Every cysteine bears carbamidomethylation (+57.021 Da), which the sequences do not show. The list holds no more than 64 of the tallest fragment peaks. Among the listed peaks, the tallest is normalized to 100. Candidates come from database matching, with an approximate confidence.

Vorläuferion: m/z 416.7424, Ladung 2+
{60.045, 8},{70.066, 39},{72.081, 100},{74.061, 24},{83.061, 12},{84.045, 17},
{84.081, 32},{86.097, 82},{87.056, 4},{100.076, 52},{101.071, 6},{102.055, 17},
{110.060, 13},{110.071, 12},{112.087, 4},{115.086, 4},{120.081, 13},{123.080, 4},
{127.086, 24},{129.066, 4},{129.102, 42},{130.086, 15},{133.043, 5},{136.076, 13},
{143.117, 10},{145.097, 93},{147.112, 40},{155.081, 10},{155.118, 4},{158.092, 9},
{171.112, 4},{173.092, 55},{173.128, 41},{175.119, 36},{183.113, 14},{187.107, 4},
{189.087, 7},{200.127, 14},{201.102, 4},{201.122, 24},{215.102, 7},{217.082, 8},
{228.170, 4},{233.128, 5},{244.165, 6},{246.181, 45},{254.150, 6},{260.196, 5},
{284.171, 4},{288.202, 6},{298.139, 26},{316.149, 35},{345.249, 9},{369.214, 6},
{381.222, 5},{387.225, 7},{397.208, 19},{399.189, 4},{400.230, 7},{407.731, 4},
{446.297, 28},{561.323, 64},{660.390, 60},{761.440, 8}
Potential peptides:
- ATVDTVVK (99%)
Modifications: none | Calculated monoisotopic mass: 831.4702 Da | Mass error: +0.1 ppm | Explained intensity: 63% | Cleavages seen: 7 of 7 | Species: Mus musculus | Order not fixed by the main ion series: none
Fragment assignments: 72.081 is immonium V; 74.061 is immonium T; 84.081 is immonium K-NH3; 129.102 is y1-H2O; 130.086 is y1-NH3; 145.097 is a2; 147.112 is y1; 155.081 is b2-H2O; 173.092 is b2; 173.128 is int TV-CO; 183.113 is int TV-H2O; 187.107 is int VD-CO; 189.087 is int DT-CO; 201.122 is int TV; 215.102 is int VD; 217.082 is int DT; 228.170 is y2-H2O; 244.165 is a3; 246.181 is y2; 254.150 is b3-H2O; 298.139 is int TVD-H2O; 316.149 is int TVD; 345.249 is y3; 381.222 is y7++; 446.297 is y4; 561.323 is y5; 660.390 is y6; 761.440 is y7

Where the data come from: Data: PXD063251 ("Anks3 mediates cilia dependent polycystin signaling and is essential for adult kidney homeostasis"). This sample is of Mus musculus origin. Sample conditions: strain: Pkd1 flox/flox; Pax8rtTA; TetOCre; material: primary kidney cell culture; extract: anti-Anks3 immunoprecipitate, 75 kDa gel band. The digest was prepared with trypsin. The instrument was Q Exactive Plus.